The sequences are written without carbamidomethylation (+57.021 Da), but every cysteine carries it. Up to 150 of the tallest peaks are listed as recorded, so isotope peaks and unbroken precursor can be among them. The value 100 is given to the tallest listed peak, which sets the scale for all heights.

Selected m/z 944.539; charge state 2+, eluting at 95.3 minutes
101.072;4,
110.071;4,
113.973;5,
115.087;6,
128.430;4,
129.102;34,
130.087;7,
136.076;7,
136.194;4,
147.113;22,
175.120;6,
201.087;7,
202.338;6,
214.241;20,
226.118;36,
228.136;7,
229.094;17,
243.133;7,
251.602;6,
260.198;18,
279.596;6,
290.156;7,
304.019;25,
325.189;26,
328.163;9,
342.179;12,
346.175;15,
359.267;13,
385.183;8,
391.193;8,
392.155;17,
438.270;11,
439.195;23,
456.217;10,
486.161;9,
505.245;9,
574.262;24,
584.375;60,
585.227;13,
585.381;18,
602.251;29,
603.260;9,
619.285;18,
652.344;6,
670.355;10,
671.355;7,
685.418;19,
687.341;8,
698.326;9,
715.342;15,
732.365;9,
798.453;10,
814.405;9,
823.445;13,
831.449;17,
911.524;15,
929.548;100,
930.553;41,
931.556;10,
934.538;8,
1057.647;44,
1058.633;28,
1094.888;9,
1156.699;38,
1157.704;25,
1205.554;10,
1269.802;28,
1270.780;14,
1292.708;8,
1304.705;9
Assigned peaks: a2 at 101.07 | y1-H2O at 129.10 | y1-NH3 at 130.09 | immonium Y at 136.08 | y1 at 147.11 | internal-PQ at 226.12 | b3 at 228.14 | internal-NN at 229.09 | y2 at 260.20 | internal-PQV at 325.19 | internal-VNN at 328.16 | b4 at 342.18 | internal-PFT at 346.18 | y3 at 359.27 | internal-GVNN at 385.18 | internal-NNY at 392.16 | internal-PQVL at 438.27 | b5-NH3 at 439.20 | b5 at 456.22 | internal-NNYI at 505.25 | y5 at 584.38 | y5+i at 585.38 | b6-NH3 at 602.25 | b6-NH3+i at 603.26 | b6 at 619.29 | internal-PFTPQV at 670.36 | internal-PFTPQV+i at 671.36 | y6 at 685.42 | b7-NH3 at 715.34 | b7 at 732.37 | b8-NH3 at 814.41 | b8 at 831.45 | y8-H2O at 911.52 | y8 at 929.55 | y8+i at 930.55 | y8+2i at 931.56 | y9 at 1057.65 | y10 at 1156.70 | y10+i at 1157.70 | y11 at 1269.80 | b12 at 1304.71
Peptide call: AGVNNYIVKPFTPQVLK 0.99
PTMs: none; Elemental formula: C89H142N22O23; Calculated monoisotopic mass: 1887.0618 Da; Residues the ladder does not order: A1-V3, P10-F11, P13-Q14

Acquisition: The sample comes from Helicobacter cinaedi CCUG 18818 = ATCC BAA-847. Proteolytic enzyme: trypsin. MS used: Q Exactive HF.